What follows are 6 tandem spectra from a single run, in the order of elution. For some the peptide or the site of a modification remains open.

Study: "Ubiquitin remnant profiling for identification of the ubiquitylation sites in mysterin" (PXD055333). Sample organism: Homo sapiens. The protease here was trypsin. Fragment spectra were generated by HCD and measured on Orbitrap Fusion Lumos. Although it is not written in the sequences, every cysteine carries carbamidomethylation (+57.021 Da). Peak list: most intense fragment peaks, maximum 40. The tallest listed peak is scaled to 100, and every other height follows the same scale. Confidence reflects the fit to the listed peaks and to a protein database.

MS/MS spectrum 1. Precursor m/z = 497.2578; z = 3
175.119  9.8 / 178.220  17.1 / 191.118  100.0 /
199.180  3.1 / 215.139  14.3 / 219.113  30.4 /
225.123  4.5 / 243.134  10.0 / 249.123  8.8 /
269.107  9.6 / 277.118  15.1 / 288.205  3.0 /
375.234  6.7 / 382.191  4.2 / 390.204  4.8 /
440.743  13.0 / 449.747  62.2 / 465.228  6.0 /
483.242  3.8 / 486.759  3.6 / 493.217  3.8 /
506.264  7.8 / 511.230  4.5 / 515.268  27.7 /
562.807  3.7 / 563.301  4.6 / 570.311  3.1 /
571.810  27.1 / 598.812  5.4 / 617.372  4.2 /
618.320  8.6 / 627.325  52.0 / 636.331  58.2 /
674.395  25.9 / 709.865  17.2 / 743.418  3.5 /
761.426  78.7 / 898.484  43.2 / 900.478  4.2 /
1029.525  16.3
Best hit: AFELMHSGK[GG]SIR [firm, 99%]
Error: +0.6 ppm | Protein: Alcohol dehydrogenase class-3 (ADH5, P11766) | Order taken from the database: none
Marked peaks:
191.12	a2
761.43	y6
449.75	y7(2+)
636.33	y10(2+)
627.33	y10-H2O(2+)
898.48	y7
219.11	b2
515.27	y8(2+)
571.81	y9(2+)
674.40	y5
709.87	y11(2+)
1029.53	y8
277.12	int(FE)
215.14	int(EL-CO)
440.74	y7-H2O(2+)
243.13	int(EL)
175.12	y1
269.11	int(MH)
249.12	int(FE-CO)
506.26	y8-H2O(2+)
375.23	y3
390.20	int(FEL)
563.30	y9-NH3(2+)
225.12	int(EL-H2O)
511.23	int(ELMH)
382.19	int(LMH)
617.37	y4
562.81	y9-H2O(2+)
743.42	y6-H2O
288.21	y2

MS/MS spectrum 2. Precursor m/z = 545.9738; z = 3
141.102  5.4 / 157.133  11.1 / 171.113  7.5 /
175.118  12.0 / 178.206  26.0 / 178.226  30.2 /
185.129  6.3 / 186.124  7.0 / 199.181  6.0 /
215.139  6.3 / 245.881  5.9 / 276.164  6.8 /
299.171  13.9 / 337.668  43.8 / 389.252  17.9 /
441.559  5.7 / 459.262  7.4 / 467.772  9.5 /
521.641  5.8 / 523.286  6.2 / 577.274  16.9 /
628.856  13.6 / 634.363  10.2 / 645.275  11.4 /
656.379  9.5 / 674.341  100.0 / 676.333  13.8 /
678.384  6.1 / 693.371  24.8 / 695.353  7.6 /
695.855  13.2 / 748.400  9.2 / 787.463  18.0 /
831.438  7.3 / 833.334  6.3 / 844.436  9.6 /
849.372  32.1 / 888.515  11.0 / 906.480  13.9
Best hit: KTEFK[GG]TLEGVITR [tentative, 50%]; K[GG]TEFKTLEGVITR [tentative, 40%]
These differ only in where the modification sits.
Protein: DNA repair protein RAD50 (RAD50, Q92878)
Marked peaks, taking the likeliest candidate:
787.46	y7
389.25	y3
175.12	y1
888.52	y8
656.38	y6-H2O
748.40	b5
831.44	b6-H2O
186.12	y3-H2O(2+)
276.16	y2

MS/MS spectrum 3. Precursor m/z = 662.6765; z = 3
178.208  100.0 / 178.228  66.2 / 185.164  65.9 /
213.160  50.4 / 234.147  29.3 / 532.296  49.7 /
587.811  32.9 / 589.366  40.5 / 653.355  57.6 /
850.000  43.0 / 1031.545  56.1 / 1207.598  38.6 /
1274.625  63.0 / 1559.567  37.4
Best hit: VLEEQINEGEQQLK[GG]SK [good, 90%]
Error: +0.6 ppm | Protein: Sorting nexin-4 (SNX4, O95219) | Order taken from the database: V1-L2, E3-I6, N7-E8, G9-Q12, L13-K14, S15-K16
Marked peaks:
185.16	a2
1274.63	y10
1031.55	y8
213.16	b2
589.37	y4
234.15	y2

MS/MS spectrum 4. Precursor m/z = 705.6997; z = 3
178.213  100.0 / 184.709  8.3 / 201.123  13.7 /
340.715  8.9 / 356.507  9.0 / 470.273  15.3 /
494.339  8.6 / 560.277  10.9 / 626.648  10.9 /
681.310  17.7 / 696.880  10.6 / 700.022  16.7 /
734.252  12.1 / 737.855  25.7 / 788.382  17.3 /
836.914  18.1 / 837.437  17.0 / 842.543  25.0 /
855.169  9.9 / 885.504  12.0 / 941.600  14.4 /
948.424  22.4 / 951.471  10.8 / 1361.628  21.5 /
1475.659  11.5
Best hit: EVTIVVLGNK[GG]CDLQEQR [good, 90%]
Error: -0.8 ppm | Protein: NF-kappa-B inhibitor-interacting Ras-like protein 2 (NKIRAS2, Q9NYR9) | Order taken from the database: E1-I4, G8-K10, D12-L13, Q14-R17
Marked peaks:
737.86	y11(2+)
948.42	y7
1361.63	y10
836.91	y13(2+)
681.31	y10(2+)
788.38	y6
700.02	prec-NH3(3+)
201.12	a2
560.28	y4

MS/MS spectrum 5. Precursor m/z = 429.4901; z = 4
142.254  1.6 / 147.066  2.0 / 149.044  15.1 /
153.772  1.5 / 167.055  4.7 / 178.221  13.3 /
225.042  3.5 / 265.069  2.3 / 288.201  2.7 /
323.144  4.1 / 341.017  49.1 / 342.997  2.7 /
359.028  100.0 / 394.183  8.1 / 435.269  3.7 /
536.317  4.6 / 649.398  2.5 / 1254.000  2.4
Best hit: NHAAPFSK[GG]VLTFLR [good, 90%]
Error: -0.1 ppm | Protein: Heat shock protein 105 kDa (HSPH1, Q92598) | Order taken from the database: N1-A3, P5-V9, L13-R14
Marked peaks:
394.18	b4
536.32	y4
323.14	b3
435.27	y3
288.20	y2
649.40	y5

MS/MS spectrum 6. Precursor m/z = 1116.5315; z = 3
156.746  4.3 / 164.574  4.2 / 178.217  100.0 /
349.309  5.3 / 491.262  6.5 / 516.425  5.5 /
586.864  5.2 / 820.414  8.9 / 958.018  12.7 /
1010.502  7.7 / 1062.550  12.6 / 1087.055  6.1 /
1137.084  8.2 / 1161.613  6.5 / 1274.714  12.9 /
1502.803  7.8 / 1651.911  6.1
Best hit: [Acetyl]-MEPNDSTSTAVEEPDSLEVLVK[GG]TLDSQTR [good, 90%]
Error: +0.1 ppm | Protein: Large proline-rich protein BAG6 (BAG6, P46379) | Order taken from the database: M1-V11, P14-L17, E18-V19, T23-D25, S26-R29
Marked peaks:
1274.71	y10
958.02	y16(2+)
1062.55	y8
820.41	y7
1502.80	y12
491.26	y4
1161.61	y9
1087.06	y18(2+)